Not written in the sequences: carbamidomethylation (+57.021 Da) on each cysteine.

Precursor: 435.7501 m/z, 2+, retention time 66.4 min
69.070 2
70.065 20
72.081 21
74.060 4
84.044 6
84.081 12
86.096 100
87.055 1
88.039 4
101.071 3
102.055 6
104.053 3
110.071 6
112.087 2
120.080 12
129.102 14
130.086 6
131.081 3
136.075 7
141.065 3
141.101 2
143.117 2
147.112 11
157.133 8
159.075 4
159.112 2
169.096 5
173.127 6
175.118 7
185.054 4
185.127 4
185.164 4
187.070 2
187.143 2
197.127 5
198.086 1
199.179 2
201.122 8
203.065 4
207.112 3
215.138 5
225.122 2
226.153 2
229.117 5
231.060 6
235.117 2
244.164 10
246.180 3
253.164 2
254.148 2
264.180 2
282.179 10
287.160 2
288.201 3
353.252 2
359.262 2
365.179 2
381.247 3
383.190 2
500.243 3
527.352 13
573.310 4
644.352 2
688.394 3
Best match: DDIPALVK
Chance of being right: 0.95
Mods: none
Elemental formula: C39H67N9O13
Mass error: -0.2 ppm
From protein: Hydroxyacid-oxoacid transhydrogenase, mitochondrial (ADHFE1, A0A671TVC4)
Organism: Sparus aurata
Peak labels: 147.11 -> y(1) | 246.18 -> y(2) | 359.26 -> y(3) | 527.35 -> y(5) | 264.18 -> y(5)++ | 231.06 -> b(2) | 129.10 -> y(1)-H2O | 130.09 -> y(1)-NH3 | 88.04 -> a(1) | 203.07 -> a(2) | 141.10 -> int(PA-CO) | 157.13 -> int(AL-CO) | 169.10 -> int(PA) | 185.13 -> int(AL) | 201.12 -> int(DI-CO) | 229.12 -> int(DI) | 282.18 -> int(IPA) | 381.25 -> int(PALV) | 70.07 -> imm P | 72.08 -> imm V | 84.08 -> imm K-NH3 | 86.10 -> imm L/I

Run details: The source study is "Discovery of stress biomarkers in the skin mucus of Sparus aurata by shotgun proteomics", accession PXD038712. Derived from Sparus aurata. Sample conditions: material: skin mucus; treatment: hypoxia. Protease used: trypsin. Spectra were acquired on Q Exactive.